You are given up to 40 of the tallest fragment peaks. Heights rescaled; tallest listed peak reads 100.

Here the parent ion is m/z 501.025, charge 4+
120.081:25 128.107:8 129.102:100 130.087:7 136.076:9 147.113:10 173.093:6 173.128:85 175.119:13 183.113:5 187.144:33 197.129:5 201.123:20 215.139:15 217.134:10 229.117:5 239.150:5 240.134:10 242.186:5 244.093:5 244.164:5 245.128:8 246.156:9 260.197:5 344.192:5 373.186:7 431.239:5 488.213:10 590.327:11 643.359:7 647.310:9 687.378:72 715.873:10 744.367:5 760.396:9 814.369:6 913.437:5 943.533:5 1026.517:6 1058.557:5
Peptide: TVELKPFQDQKPGTSGLR
Certainty: high
Modifications: none; Bond coverage: 7 of 17; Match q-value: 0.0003; Observed mass: 2000.071 Da
Matched peaks: imm. F at 120.081, a2+ at 173.128, y1+ at 175.119, b2-H2O+ at 183.113, b2+ at 201.123, int(PF-CO) at 217.134, int(VE) at 229.117, int(LK) at 242.186, int(QD) at 244.093, int(PF) at 245.128, y7++ at 344.192, int(PFQ) at 373.186, int(PFQD) at 488.213, y6+ at 590.327, y7+ at 687.378, y13++ at 715.873, int(PFQDQK) at 744.367, b8+ at 943.533, b9+ at 1058.557

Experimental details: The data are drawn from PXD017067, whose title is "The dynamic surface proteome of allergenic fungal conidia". Conditions of this sample: organism: Alternaria alternata; material: resting conidia. Peptides were generated by digestion with trypsin. The mass spectrometer used for acquisition was Q Exactive.